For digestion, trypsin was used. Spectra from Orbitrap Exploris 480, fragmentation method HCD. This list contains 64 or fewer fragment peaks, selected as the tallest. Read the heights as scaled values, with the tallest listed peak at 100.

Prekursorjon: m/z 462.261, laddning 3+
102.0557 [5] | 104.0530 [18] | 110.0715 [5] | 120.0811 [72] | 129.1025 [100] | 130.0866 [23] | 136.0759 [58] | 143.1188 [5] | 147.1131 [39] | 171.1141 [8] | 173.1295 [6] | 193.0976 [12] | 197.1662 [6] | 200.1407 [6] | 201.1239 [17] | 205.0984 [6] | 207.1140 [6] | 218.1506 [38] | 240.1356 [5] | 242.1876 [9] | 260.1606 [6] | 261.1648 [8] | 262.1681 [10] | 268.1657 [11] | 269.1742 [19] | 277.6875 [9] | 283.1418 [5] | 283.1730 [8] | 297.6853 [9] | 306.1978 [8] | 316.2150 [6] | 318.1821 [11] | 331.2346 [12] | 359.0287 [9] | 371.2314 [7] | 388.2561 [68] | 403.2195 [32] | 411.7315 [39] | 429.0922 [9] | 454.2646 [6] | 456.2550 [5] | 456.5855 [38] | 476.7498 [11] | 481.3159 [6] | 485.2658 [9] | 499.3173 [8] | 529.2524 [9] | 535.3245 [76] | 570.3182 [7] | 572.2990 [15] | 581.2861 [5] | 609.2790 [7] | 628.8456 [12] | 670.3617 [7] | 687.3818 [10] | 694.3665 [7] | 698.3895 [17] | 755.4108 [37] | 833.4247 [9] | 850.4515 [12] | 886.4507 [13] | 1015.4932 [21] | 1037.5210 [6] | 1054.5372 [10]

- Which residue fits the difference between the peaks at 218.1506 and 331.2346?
  The step is 113.0840; leucine or isoleucine (L/I) has residue mass 113.0841 and matches it.

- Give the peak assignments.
  147.1131 y1 +K, 218.1506 y2 +A, 331.2346 y3 +L, 388.2561 y4 +G, 535.3245 y5 +F, 268.1657 y5++, 698.3895 y6 +Y, 755.4108 y7 +G, 886.4507 y8 +M, 1015.4932 y9 +E, 572.2990 y10++ +K, 628.8456 y11++ +L, 242.1876 b2 +KL, 687.3818 b6, 850.4515 b7 +Y, 1054.5372 b9 +FG, 129.1025 y1-H2O, 130.0866 y1-NH3, 200.1407 y2-H2O, 201.1239 y2-NH3, 371.2314 y4-NH3, 481.3159 b4-H2O, 670.3617 b6-NH3, 833.4247 b7-NH3, 1037.5210 b9-NH3, 456.2550 parent-H2O+++, 456.5855 parent-NH3+++, 143.1188 int(GL-CO), 171.1141 int(GL), 205.0984 int(FG), 318.1821 int(FGL), 102.0557 immonium E, 104.0530 immonium M, 120.0811 immonium F, 136.0759 immonium Y

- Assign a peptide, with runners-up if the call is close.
  * KLKEMGYFGLAK | 0.99